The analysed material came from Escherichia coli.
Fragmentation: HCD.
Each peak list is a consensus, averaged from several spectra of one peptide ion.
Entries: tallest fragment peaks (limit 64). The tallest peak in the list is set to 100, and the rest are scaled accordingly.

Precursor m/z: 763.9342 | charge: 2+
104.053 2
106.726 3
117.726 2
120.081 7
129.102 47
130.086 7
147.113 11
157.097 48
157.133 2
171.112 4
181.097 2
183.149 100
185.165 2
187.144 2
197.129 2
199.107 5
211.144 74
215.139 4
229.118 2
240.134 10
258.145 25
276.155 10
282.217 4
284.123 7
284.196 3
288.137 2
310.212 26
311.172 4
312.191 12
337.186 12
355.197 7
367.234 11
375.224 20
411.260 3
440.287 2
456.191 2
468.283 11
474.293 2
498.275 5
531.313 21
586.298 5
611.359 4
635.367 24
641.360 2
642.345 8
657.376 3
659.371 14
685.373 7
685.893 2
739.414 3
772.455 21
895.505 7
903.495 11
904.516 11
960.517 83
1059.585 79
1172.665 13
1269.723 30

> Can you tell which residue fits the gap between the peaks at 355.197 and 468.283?
Measured gap 113.086 versus residue mass 113.084: a match to leucine or isoleucine (L/I).

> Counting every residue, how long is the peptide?
14 residues.

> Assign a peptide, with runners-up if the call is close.
[Carbamyl]-ITPIVGMLQGVVEK - firm

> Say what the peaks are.
| m/z | ion |
|---|---|
| 104.05 | M immonium |
| 129.10 | a1 |
| 130.09 | y1-NH3 |
| 147.11 | y1 |
| 157.10 | b1 |
| 171.11 | int. TP-CO |
| 181.10 | int. TP-H2O |
| 183.15 | int. PI-CO |
| 199.11 | int. TP |
| 211.14 | int. PI |
| 229.12 | int. VE |
| 240.13 | b2-H2O |
| 258.15 | b2 |
| 276.16 | y2 |
| 288.14 | int. VGM |
| 310.21 | int. PIV |
| 312.19 | int. TPI |
| 337.19 | b3-H2O |
| 355.20 | b3 |
| 367.23 | int. PIVG |
| 375.22 | y3 |
| 411.26 | int. TPIV |
| 440.29 | a4 |
| 468.28 | b4 |
| 474.29 | y4 |
| 498.28 | int. PIVGM |
| 531.31 | y5 |
| 611.36 | int. PIVGML |
| 635.37 | y12^2 |
| 641.36 | y6-H2O |
| 642.35 | y6-NH3 |
| 659.37 | y6 |
| 685.89 | y13^2 |
| 772.46 | y7 |
| 903.50 | y8 |
| 960.52 | y9 |
| 1059.59 | y10 |
| 1172.67 | y11 |
| 1269.72 | y12 |